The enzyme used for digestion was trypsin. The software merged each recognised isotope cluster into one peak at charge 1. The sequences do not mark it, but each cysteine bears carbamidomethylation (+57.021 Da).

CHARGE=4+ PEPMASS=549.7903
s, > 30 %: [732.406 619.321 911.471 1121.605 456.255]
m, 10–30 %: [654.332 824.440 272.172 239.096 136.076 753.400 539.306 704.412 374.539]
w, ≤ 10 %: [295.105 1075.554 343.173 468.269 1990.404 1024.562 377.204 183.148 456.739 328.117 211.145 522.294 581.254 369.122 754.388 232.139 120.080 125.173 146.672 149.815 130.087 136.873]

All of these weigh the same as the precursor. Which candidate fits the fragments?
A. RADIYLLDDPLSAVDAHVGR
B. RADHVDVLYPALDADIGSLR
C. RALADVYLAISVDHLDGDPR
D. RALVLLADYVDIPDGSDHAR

Best fit: A

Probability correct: 0.99
Labelled peaks: 136.076 -> imm(Y); 183.148 -> internal PL-CO; 211.145 -> internal PL; 232.139 -> y2; 328.117 -> internal DDP; 343.173 -> b3; 374.539 -> y11^3; 377.204 -> y7^2; 456.255 -> b4; 468.269 -> y4; 539.306 -> y5; 619.321 -> b5; 654.332 -> y6; 704.412 -> a6; 732.406 -> b6; 753.400 -> y7; 824.440 -> y8; 911.471 -> y9; 1024.562 -> y10; 1121.605 -> y11